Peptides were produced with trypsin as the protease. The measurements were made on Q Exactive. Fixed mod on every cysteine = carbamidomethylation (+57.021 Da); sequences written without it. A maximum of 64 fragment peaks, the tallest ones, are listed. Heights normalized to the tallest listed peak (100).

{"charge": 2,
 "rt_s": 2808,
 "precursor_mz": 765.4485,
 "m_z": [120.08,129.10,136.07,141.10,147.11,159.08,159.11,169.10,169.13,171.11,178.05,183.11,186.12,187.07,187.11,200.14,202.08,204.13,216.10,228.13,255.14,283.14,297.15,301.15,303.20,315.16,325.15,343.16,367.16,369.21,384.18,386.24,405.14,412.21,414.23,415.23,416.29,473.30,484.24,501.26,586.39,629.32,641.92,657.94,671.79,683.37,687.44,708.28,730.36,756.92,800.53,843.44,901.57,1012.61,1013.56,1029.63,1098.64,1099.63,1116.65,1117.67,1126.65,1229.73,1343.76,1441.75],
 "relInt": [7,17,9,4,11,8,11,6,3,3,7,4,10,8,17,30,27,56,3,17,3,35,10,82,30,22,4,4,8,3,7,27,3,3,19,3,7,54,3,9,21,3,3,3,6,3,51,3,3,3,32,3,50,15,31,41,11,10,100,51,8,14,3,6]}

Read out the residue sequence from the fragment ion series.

Neutral precursor mass: 1528.882 Da, from m/z 765.4485 at charge 2+.

y fragments, read from the C-terminus, starting with one water and one proton (19.018):
y1 147.11: +128.09 = K
y2 204.13: +57.02 = G
y3 303.20: +99.07 = V
y4 416.29: +113.09 = L/I
y5 473.30: +57.01 = G
y6 586.39: +113.09 = L/I
y7 687.44: +101.05 = T
y8 800.53: +113.09 = L/I
y9 901.57: +101.04 = T
y10 1029.63: +128.06 = Q
y11 1116.65: +87.02 = S
y12 1229.73: +113.08 = L/I
Subtract the last y ion from the whole peptide (MH+): 300.16 = an open gap

From a start of one proton (1.007), the b ions read from the N-terminal end:
b2 187.11: +186.10 = a gap that may be S + V (this step gives no order)
b3 301.15: +114.04 = N
b4 414.23: +113.08 = L/I
b5 501.26: +87.03 = S
b6 629.32: +128.06 = Q
b7 730.36: +101.04 = T
b8 843.44: +113.08 = L/I

What the steps support is [gap 186.10]NLSQTLTLGLVGK; they leave the rest open. I and L are not distinguished.

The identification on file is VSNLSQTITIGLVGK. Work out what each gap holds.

186.10 Da is VS, whose residues add up to 186.100.
Calculated mass 1528.882 Da; observed 1528.882 Da.

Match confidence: near certain, 99%
Fragment ions:
147.11 → y1 +K
204.13 → y2 +G
303.20 → y3 +V
416.29 → y4 +L
473.30 → y5 +G
586.39 → y6 +I
687.44 → y7 +T
800.53 → y8 +I
901.57 → y9 +T
1029.63 → y10 +Q
1116.65 → y11 +S
1229.73 → y12 +L
187.11 → b2 +VS
301.15 → b3 +N
414.23 → b4 +L
501.26 → b5 +S
629.32 → b6 +Q
730.36 → b7 +T
843.44 → b8 +I
129.10 → y1-H2O
186.12 → y2-H2O
1012.61 → y10-NH3
1098.64 → y11-H2O
1099.63 → y11-NH3
169.10 → b2-H2O
283.14 → b3-H2O
484.24 → b5-NH3
159.11 → a2
756.92 → prec-NH3^2+
171.11 → IG internal
200.14 → NL-CO internal
202.08 → SN internal
216.10 → SQ internal
228.13 → NL internal
297.15 → SNL-H2O internal
315.16 → SNL internal